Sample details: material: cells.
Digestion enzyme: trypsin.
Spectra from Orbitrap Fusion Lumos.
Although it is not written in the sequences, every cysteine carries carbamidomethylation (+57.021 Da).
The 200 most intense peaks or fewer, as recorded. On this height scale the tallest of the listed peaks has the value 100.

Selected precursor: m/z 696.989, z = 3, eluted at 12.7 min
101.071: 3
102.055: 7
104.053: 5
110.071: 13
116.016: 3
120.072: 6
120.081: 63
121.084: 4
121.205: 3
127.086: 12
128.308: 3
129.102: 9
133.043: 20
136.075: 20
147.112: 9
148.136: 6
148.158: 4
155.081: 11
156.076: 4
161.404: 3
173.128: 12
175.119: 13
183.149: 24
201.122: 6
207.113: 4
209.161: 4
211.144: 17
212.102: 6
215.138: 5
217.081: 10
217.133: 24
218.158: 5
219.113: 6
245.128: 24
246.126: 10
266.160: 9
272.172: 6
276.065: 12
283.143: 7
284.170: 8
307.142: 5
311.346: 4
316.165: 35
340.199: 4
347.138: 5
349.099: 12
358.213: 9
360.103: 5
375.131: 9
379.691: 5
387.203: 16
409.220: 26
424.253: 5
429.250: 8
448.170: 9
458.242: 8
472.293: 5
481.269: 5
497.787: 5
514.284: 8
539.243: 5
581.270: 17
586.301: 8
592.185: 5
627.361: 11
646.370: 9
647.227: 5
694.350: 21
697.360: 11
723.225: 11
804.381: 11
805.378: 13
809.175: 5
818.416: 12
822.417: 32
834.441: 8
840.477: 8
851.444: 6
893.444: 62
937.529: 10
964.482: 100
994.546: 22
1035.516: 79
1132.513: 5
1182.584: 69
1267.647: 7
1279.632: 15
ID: CDVCGMVCIGPNVLMVHK
Match confidence: 90%
PTMs: only the fixed ones | Elemental formula: C86H145N25O25S5 | Bonds covered: 12 of 17 | Measured neutral mass: 2087.945 Da | Order not fixed by the main ion series: C1-D2, C4-G5, C8-I9, N12-V13, M15-V16
Annotated peaks:
147.112,y1
284.170,y2
514.284,y4
627.361,y5
840.477,y7
937.529,y8
994.546,y9
497.787,y9²⁺
1267.647,y11
276.065,b2
375.131,b3
592.185,b5
723.225,b6
129.102,y1-H2O
266.160,y2-H2O
133.043,a1
347.138,a3
104.053,Imm-M
110.071,Imm-H